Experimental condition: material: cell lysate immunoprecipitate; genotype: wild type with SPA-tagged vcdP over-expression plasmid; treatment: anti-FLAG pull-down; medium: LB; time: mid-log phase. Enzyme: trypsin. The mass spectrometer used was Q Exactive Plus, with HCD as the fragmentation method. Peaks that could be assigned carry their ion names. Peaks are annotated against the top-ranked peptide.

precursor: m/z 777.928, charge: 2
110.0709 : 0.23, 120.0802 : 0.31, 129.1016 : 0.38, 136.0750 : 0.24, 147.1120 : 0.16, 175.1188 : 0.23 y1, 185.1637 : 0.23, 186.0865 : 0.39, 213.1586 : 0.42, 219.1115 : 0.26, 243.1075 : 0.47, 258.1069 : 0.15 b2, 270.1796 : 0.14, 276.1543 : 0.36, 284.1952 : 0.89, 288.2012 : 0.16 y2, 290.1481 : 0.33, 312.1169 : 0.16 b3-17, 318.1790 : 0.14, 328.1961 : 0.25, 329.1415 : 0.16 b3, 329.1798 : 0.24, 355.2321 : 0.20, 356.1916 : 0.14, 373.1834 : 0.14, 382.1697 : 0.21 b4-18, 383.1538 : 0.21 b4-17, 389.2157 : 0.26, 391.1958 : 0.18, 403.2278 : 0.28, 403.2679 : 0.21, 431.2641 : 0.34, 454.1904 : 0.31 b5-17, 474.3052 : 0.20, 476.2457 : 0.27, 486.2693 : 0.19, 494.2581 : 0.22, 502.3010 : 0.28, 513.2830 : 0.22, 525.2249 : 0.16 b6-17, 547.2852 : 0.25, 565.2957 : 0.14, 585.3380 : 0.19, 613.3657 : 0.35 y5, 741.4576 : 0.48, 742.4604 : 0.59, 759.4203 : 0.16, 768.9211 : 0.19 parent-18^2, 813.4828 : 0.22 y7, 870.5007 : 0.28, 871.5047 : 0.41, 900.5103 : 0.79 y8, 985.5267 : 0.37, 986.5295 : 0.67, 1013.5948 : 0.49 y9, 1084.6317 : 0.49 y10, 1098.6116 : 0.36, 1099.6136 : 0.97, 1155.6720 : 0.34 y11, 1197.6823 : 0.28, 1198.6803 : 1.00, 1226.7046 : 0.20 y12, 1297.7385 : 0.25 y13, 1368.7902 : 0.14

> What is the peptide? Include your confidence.
QEAAAAISSLPVELR, very strong